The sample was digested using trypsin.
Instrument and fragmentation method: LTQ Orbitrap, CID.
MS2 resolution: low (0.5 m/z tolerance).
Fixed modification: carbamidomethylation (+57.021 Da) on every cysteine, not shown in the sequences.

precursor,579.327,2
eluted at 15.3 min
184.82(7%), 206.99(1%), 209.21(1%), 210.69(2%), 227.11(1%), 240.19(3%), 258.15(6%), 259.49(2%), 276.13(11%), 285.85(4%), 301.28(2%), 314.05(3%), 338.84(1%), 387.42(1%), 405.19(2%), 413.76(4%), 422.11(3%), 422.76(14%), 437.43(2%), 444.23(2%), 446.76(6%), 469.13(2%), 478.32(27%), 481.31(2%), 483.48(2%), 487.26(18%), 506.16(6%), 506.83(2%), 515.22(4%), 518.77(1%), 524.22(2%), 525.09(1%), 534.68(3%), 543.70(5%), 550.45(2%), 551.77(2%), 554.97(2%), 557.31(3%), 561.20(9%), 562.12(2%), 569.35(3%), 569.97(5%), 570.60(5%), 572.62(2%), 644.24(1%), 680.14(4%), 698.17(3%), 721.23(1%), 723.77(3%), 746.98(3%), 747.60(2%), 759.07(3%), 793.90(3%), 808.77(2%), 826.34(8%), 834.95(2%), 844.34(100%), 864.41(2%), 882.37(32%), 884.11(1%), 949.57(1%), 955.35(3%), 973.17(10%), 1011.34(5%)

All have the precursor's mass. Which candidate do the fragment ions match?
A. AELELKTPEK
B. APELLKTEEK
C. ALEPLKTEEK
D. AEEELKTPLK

C: ALEPLKTEEK. b and y ion matches: 9 for A, 8 for B, 14 for C and 4 for D.

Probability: 99%
Peaks accounted for:
b2 184.82
y2-H2O 258.15
y2 276.13
b3 314.05
y7²⁺ 422.76
y8-H2O²⁺ 478.32
y8²⁺ 487.26
y9²⁺ 543.70
y7-H2O 826.34
y7 844.34
b8 882.37
y8-H2O 955.35
y8 973.17
b9 1011.34